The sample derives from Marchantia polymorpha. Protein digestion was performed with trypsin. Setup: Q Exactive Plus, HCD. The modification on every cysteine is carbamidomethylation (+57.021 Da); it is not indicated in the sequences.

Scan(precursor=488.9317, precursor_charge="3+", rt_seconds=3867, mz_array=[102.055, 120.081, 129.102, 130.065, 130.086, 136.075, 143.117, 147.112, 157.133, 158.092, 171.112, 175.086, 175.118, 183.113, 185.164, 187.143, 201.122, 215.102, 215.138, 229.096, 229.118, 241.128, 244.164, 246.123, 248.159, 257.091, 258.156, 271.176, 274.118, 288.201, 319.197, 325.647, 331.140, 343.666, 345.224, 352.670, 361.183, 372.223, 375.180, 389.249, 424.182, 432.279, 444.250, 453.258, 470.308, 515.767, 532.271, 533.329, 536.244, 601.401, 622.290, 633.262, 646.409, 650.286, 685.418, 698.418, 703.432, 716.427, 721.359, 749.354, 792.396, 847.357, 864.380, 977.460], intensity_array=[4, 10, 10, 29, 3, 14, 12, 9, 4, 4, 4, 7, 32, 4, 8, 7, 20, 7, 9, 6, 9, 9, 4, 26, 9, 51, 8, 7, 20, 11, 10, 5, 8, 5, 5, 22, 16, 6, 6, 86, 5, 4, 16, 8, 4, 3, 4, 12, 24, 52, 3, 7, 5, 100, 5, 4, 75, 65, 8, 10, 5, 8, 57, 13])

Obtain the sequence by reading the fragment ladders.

The 3+ precursor ion, m/z 488.9317, has neutral mass 1463.773 Da.

From a start of water plus a proton (19.018), the y ions read from the C-terminal end:
y1 175.118: +156.100 = R
y2 288.201: +113.083 = L/I
y3 389.249: +101.048 = T
y5 601.401: +212.152 = a gap that could be L/I + V
y6 716.427: +115.026 = D
Gap between the last y ion and the whole peptide (MH+): 748.35 = a gap, left open

b-ion series, N-terminus onward, starting at 1.007 (a proton):
b2 258.156: +257.149 = a gap that could be E + K, or R + T
b4 536.244: +278.088 = a gap that could be D + Y, or M + M(+15.99)
b5 650.286: +114.042 = N
b6 749.354: +99.068 = V
b7 864.380: +115.026 = D
b8 977.460: +113.080 = L/I

Given the precursor mass, the b ion at 977.460 and the y ion at 389.249 break bonds that are 99.08 apart: V

Result: <257.149><278.088>NVDLVTLR, incomplete where a mass is shown. L is written for L/I.

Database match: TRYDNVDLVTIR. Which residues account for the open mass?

- TR: calculated 257.149, observed 257.149
- YD: calculated 278.090, observed 278.088
The whole peptide comes to 1463.773 Da, against 1463.773 measured.

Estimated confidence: 99%
Labelled peaks:
- Y immonium, 136.075
- y1-NH3+, 158.092
- y1+, 175.118
- int. VT-H2O, 183.113
- int. TI-CO, 187.143
- int. VT, 201.122
- int. VD, 215.102
- int. TI, 215.138
- int. DL, 229.118
- b2-NH3+, 241.128
- b2+, 258.156
- y2-NH3+, 271.176
- y2+, 288.201
- b5++, 325.647
- y3-NH3+, 372.223
- b6++, 375.180
- y3+, 389.249
- b7-NH3++, 424.182
- y4-H2O+, 470.308
- b4+, 536.244
- y5+, 601.401
- a5+, 622.290
- b5-NH3+, 633.262
- b5+, 650.286
- y6-H2O+, 698.418
- y6+, 716.427
- a6+, 721.359
- b6+, 749.354
- b7-NH3+, 847.357
- b7+, 864.380
- b8+, 977.460